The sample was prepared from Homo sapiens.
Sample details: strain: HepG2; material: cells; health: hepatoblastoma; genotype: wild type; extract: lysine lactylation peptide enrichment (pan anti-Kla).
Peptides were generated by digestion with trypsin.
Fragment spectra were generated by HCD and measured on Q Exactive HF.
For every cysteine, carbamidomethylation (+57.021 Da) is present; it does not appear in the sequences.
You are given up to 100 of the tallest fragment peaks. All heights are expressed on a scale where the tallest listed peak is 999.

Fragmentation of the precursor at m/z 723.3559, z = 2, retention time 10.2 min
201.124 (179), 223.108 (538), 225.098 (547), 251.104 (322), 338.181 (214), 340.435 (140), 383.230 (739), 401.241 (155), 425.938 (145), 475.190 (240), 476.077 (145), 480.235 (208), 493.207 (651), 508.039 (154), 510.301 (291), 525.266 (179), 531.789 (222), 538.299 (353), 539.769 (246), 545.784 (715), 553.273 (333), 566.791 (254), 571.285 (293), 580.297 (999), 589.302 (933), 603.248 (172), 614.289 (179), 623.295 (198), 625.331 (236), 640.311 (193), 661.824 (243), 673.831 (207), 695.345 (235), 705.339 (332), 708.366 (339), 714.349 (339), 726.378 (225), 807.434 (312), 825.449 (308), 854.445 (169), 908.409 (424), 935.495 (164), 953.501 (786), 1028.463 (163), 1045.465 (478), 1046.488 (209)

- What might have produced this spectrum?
  VTK(lac)HSTVQHSYS (90%)

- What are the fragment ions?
  b2+: 201.124
int(HS): 225.098
y2-H2O+: 251.104
int(K(lac)H): 338.181
b3-H2O+: 383.230
b3+: 401.241
y4-H2O+: 475.190
y4+: 493.207
a4+: 510.301
b4+: 538.299
b9++: 545.784
b10-H2O++: 580.297
b10++: 589.302
y5-H2O+: 603.248
y10-H2O++: 614.289
y10++: 623.295
b5+: 625.331
b11-H2O++: 661.824
y11++: 673.831
b6-H2O+: 708.366
prec-H2O++: 714.349
b6+: 726.378
b7-H2O+: 807.434
b7+: 825.449
y8+: 908.409
b8-H2O+: 935.495
b8+: 953.501
y9+: 1045.465